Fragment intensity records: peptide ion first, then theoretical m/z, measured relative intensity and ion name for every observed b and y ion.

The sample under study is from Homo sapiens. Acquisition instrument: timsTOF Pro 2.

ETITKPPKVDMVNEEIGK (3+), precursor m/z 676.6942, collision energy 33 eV
555.3137	100	b10^2
567.2790	52	y10^2
670.3682	38	b12^2
689.3464	21	y6
728.3792	46	y13^2
788.4149	55	y7
792.4267	20	y14^2
1034.4823	20	y9
1133.5507	20	y10
1261.6456	20	y11
1358.6985	20	y12

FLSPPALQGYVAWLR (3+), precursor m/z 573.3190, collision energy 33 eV
474.2823	16	y3
542.2973	17	b5
545.3195	100	y4
613.3344	48	b6
637.3562	83	y11^2
644.3879	64	y5
807.4512	17	y6
854.4771	19	b8
864.4727	42	y7
911.4985	19	b9
1105.6152	52	y9
1273.7052	44	y11

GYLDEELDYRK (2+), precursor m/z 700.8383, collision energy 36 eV
303.2139	45	y2
578.2457	4	b5
581.3042	100	y4
694.3882	57	y5
707.2883	55	b6
820.3723	15	b7
935.3993	11	b8
1098.4626	12	b9
1254.5637	7	b10

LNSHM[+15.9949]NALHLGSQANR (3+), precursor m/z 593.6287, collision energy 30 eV
357.1554	6	b6^2
360.1990	28	y3
441.7307	51	y8^2
452.2252	21	b4
488.2576	6	y4
517.7454	17	b9^2
533.7913	23	y10^2
574.2875	46	b10^2
575.2896	73	y5
590.8127	24	y11^2
602.7982	22	b11^2
632.3110	100	y6
664.3304	31	y12^2
710.3435	27	b13^2
732.8599	27	y13^2
745.3951	37	y7
776.3759	29	y14^2
784.3406	24	b7
882.4540	7	y8
897.4247	22	b8
995.5381	7	y9
1034.4836	7	b9
1180.6182	22	y11

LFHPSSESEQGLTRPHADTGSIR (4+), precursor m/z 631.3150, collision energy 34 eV
398.2187	85	b3
428.7172	51	y8^2
432.2565	65	y4
477.2436	49	y9^2
495.2714	11	b4
533.3042	55	y5
555.2941	76	y10^2
582.3035	11	b5
605.8180	100	y11^2
648.3311	37	y6
662.3600	54	y12^2
669.3355	25	b6
690.8707	47	y13^2
719.3682	63	y7
754.9000	68	y14^2
798.3781	38	b7
856.4272	11	y8
885.4101	54	b8
953.4799	25	y9
970.9747	76	y18^2
1014.4907	35	y19^2
1312.6168	47	b12

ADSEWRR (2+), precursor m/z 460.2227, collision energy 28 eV
274.1034	62	b3
331.2201	47	y2
403.1460	100	b4
517.2994	30	y3
589.2253	47	b5
646.3420	51	y4
745.3264	54	b6
848.4009	47	y6

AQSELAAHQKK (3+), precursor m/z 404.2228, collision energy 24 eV
341.7034	100	y6^2
398.2454	57	y7^2
403.2664	67	y3
462.7667	98	y8^2
506.2827	84	y9^2
540.3253	67	y4
611.3624	83	y5
682.3995	74	y6
795.4835	44	y7

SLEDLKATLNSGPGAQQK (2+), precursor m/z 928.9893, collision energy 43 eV
403.2299	57	y3
445.1929	62	b4
558.2770	33	b5
628.3413	29	y6
685.3628	100	y7
686.3719	28	b6
886.4377	52	y9
1100.5695	56	y11
1172.6157	37	b11
1229.6372	61	b12
1299.7015	61	y13
1412.7856	13	y14

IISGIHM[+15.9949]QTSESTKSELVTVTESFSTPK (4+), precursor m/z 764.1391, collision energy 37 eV
227.1754	18	b2
345.2133	72	y3
371.2289	37	b4
432.2453	50	y4
448.7216	42	y8^2
448.7366	40	b8^2
498.2558	28	y9^2
579.3137	34	y5
666.3457	100	y6
768.4073	34	b7
795.3883	23	y7
896.4360	52	y8
896.4658	39	b8
929.9644	38	b17^2
979.4986	15	b18^2
985.5018	43	y18^2
995.5044	31	y9
997.5135	32	b9
1030.0225	8	b19^2
1079.5417	20	y20^2
1079.5566	17	b20^2
1096.5521	26	y10
1130.0804	16	b21^2
1195.6205	28	y11
1213.5881	29	b11
1405.6919	7	b26^2
1616.7948	16	b15

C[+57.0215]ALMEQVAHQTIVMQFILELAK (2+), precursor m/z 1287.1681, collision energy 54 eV
331.2340	37	y3
345.1591	86	b3
460.2766	81	y4
476.1996	61	b4
605.2422	47	b5
733.3008	36	b6
1040.4652	20	b9
1168.5238	100	b10
1191.6805	98	y10
1269.5714	37	b11
1304.7646	17	y11
1382.6555	17	b12

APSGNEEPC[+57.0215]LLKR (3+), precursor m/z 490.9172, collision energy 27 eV
303.2139	19	y2
393.7364	25	y6^2
416.2980	70	y3
522.7789	100	y8^2
529.3820	51	y4
579.8004	27	y9^2
608.3112	40	y10^2
648.8163	22	b12^2
651.8271	30	y11^2
685.2787	60	b7
689.4127	52	y5
700.3536	20	y12^2
786.4655	57	y6
915.5081	25	y7
1044.5507	24	y8
1215.6150	14	y10
1302.6471	7	y11

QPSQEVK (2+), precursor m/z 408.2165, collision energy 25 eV
226.1186	58	b2
313.1506	52	b3
375.2238	83	y3
441.2092	19	b4
503.2824	63	y4
570.2518	58	b5
590.3144	100	y5
687.3672	42	y6

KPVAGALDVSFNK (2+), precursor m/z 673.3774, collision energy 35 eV
261.1557	28	y2
325.2234	49	b3
396.2605	97	b4
408.2242	34	y3
453.2820	51	b5
495.2562	90	y4
524.3191	72	b6
594.3246	31	y5
637.4032	70	b7
709.3515	73	y6
752.4301	15	b8
822.4356	27	y7
851.4985	100	b9
893.4727	76	y8
938.5306	49	b10
950.4942	80	y9
1021.5313	78	y10
1085.5990	33	b11
1120.5997	32	y11
1199.6418	16	b12
1217.6525	16	y12